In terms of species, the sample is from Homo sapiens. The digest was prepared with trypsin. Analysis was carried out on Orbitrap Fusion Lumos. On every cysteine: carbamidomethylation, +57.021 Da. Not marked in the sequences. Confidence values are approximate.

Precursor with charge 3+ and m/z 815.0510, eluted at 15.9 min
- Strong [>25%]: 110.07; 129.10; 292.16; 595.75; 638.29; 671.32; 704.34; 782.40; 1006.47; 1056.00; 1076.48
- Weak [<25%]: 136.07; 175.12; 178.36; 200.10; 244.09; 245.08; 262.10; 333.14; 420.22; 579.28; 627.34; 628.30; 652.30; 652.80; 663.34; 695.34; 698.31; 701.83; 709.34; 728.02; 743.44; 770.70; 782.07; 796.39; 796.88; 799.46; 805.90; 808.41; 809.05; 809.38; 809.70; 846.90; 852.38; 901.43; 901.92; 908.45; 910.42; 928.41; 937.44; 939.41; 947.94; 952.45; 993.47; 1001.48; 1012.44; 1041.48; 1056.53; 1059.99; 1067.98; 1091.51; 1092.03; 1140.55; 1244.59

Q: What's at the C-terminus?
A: D, aspartate.

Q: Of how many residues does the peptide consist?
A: 21 residues.

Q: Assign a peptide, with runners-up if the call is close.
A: YKQESSESHNIVITEHEVAQD - 99%

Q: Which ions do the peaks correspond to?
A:
- 292.16: b2
- 595.75: b10(2+)
- 1006.47: b17(2+)
- 110.07: Imm-H
- 1056.00: b18(2+)
- 652.80: b11(2+)+i
- 245.08: y2-NH3
- 200.10: int. AQ
- 1041.48: y9
- 262.10: y2
- 652.30: b11(2+)
- 1067.98: y19-NH3(2+)
- 809.38: prec-NH3(3+)
- 1140.55: y10
- 928.41: y8
- 244.09: y2-H2O
- 136.07: Imm-Y
- 796.88: y14(2+)+i
- 701.83: b12(2+)
- 420.22: b3
- 333.14: y3
- 796.39: y14(2+)
- 852.38: b7
- 698.31: y6
- 947.94: y17(2+)
- 809.05: prec-H2O(3+)
- 939.41: b8
- 1091.51: b19(2+)

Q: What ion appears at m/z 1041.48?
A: The ion y9 gives the peak at m/z 1041.48; it corresponds to the last 9 residues (ITEHEVAQD), charge 1+.